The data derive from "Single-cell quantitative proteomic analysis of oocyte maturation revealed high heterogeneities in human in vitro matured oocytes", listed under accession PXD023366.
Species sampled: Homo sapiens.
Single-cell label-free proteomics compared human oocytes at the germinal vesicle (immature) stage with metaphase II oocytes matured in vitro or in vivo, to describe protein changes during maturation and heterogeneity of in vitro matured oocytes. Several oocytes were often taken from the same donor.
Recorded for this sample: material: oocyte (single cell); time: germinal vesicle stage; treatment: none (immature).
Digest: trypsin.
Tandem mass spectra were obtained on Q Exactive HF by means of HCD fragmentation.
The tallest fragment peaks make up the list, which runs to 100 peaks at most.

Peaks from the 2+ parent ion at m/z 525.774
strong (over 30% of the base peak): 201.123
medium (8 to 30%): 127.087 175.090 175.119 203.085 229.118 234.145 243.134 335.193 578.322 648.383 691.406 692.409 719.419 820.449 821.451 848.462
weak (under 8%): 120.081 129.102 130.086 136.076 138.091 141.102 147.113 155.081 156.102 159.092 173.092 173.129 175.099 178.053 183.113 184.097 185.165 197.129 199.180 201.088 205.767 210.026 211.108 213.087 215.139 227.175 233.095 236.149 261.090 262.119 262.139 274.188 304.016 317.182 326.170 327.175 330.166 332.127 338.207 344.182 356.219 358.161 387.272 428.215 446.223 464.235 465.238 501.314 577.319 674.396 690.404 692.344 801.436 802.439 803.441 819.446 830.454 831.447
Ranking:
1) AMEAFNLVR (prob. 0.99)
Modifications: none
Chemical formula: C46H75N13O13S
Monoisotopic mass: 1049.5328 Da
Bond coverage: 7 of 8
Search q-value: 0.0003
Source protein: NACHT, LRR and PYD domains-containing protein 4 (NLRP4, Q96MN2)
Position in protein: 321-329
Precursor neutral mass: 1049.533 Da
Matched peaks:
immonium F	120.081
a2	175.090
y1	175.119
b2	203.085
y2	274.188
b3	332.127
y3	387.272
y4	501.314
y5	648.383
y6	719.419
y7-H2O	830.454
y7	848.462
Probable co-eluting peptide: DLEILETSK, 2+, precursor 524.28. Ions: y1 147.113, b2 229.118, y2 234.145, y3 335.193, b3 358.161, y4 464.235, y5 577.319, y6 690.404, y7 819.446